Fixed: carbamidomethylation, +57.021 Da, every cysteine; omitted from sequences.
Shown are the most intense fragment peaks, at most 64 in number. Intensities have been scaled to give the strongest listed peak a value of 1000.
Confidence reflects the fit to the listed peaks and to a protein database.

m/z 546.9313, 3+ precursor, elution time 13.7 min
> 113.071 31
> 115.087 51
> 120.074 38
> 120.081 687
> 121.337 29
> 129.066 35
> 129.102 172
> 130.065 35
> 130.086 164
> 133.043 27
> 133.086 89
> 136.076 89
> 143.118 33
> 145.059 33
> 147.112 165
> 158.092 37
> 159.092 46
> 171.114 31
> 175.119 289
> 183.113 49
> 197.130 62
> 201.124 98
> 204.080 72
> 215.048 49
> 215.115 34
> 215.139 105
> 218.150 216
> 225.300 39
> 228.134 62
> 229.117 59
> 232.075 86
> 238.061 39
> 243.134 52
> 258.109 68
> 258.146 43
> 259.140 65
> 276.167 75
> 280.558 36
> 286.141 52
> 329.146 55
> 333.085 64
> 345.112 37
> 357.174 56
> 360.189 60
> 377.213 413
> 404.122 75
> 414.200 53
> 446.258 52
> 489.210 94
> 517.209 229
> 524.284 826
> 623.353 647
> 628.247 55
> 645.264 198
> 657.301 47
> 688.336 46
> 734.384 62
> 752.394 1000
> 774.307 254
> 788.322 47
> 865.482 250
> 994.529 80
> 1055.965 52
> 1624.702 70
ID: ACN(+0.98)GIQEIEVFTTR
Probability: 0.98
Modified residues: deamidation on N3 | Formula: C69H111N19O25S | Precursor error: +0.1 ppm | Explained intensity: 75% | Cleavages seen: 11 of 13 | Species: Helicobacter pylori | Measured neutral mass: 1637.772 Da
Assigned peaks: 175.119 (y1 +R); 276.167 (y2 +T); 377.213 (y3 +T); 524.284 (y4 +F); 623.353 (y5 +V); 752.394 (y6 +E); 865.482 (y7 +I); 994.529 (y8 +E); 232.075 (b2 +AC); 404.122 (b4 +N(+0.98)G); 517.209 (b5 +I); 645.264 (b6 +Q); 774.307 (b7 +E); 158.092 (y1-NH3); 259.140 (y2-NH3); 360.189 (y3-NH3); 734.384 (y6-H2O); 628.247 (b6-NH3); 204.080 (a2); 489.210 (a5); 143.118 (internal-GI-CO); 171.114 (internal-GI); 201.124 (internal-EV-CO); 215.139 (internal-EI-CO); 229.117 (internal-EV); 243.134 (internal-EI); 258.109 (internal-QE); 286.141 (internal-N(+0.98)GI); 333.085 (internal-CN(+0.98)G); 414.200 (internal-N(+0.98)GIQ); 120.081 (immonium F); 133.043 (immonium C(cam))

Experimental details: The study profiles the whole proteomes of 7 Helicobacter pylori strains by LC-MS/MS. It searches the data against a non-redundant tryptic peptide database built from 52 sequenced H. pylori genomes, so that strains without a sequenced genome can also be analysed. Strains are clustered by proteome profile and compared with genome-based clustering, and phosphorylation sites are identified. Sample details: organism: Helicobacter pylori. The digest was prepared with trypsin.